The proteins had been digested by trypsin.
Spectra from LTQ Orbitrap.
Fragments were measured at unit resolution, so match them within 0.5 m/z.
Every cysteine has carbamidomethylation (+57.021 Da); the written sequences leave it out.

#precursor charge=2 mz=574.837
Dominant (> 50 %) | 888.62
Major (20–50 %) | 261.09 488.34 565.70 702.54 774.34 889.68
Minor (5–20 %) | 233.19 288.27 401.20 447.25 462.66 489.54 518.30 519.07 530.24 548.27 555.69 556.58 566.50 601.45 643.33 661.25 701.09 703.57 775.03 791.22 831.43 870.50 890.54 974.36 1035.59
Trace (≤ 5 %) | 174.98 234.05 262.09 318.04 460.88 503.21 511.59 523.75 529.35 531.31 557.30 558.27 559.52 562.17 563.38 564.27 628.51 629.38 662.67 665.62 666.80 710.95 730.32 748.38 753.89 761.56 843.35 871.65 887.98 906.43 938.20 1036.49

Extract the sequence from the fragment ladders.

The neutral mass of the precursor (m/z 574.837, 2+) is 1147.659 Da.

Stepping through the y ions from the C-terminus, beginning from water plus a proton (19.018):
y2 288.27: +269.25 = a gap that could be L/I + R
y3 401.20: +112.93 = L/I
y4 488.34: +87.14 = S
y5 601.45: +113.11 = L/I
y6 702.54: +101.09 = T
y7 831.43: +128.89 = E
y8 888.62: +57.19 = G
y9 1035.59: +146.97 = F
Taking the last y ion from MH+ leaves 113.08 = L/I

b series from the N-terminal end, starting value H+ (1.007):
b2 261.09: +260.08 = a gap that could be E + M, or F + L/I, or L/I + M(+15.99), or P + Y
b? 447.25: +186.16 = a gap that could be W, or A + D, or E + G, or S + V
b? 548.27: +101.02 = T
b? 661.25: +112.98 = L/I
b? 748.38: +87.13 = S
How far from the last b ion to MH+ minus water? 382.28 = a gap that this step does not resolve

Partial sequence: LFGETLSL[gap 269.25]. Each L may be isoleucine.

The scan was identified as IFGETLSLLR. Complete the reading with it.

269.25: LR, 269.185 by calculation
Whole peptide: calculated 1147.660 Da, measured 1147.659.

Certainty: secure
Annotation:
233.19,a2
261.09,b2
288.27,y2
401.20,y3
447.25,b4
488.34,y4
518.30,y9 2+
530.24,b5-H2O
548.27,b5
565.70,parent-H2O 2+
601.45,y5
643.33,b6-H2O
661.25,b6
702.54,y6
703.57,y6 isotope
730.32,b7-H2O
748.38,b7
831.43,y7
843.35,b8-H2O
870.50,y8-H2O
888.62,y8
889.68,y8 isotope
1035.59,y9
1036.49,y9 isotope